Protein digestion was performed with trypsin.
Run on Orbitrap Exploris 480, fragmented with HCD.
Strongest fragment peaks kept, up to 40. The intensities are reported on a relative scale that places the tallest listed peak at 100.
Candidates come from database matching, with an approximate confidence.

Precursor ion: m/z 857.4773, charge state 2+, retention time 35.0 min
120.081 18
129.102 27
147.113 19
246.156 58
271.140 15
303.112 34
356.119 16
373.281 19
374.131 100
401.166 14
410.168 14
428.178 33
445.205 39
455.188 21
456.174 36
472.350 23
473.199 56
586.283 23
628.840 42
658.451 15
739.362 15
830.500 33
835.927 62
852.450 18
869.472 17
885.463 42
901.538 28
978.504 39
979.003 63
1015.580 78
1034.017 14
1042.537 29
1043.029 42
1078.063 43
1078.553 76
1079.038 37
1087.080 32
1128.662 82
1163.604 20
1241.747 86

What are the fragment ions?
{"147.11": "y1 +K", "373.28": "y3 +LI", "472.35": "y4 +V", "658.45": "y6 +SV", "830.50": "y8 +GD", "901.54": "y9 +A", "1015.58": "y10 +N", "1128.66": "y11 +I", "1241.75": "y12 +I", "374.13": "b4", "473.20": "b5 +V", "586.28": "b6 +I", "129.10": "y1-H2O", "356.12": "b4-H2O", "455.19": "b5-H2O", "456.17": "b5-NH3", "445.21": "a5", "271.14": "NGV internal"}

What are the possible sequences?
  DSNGVIINAGDSVVLIK (confidence 0.99)

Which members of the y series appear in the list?
y1, y3, y4, y6, y8, y9, y10, y11 and y12.

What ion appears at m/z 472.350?
That's y4 at m/z 472.350, in other words the last 4 residues (VLIK), charge 1+.

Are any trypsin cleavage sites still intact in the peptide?
Missed sites: 0.

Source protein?
PhnA protein (Celly_2646, F0R9W8, Cellulophaga lytica), residues 127 to 143.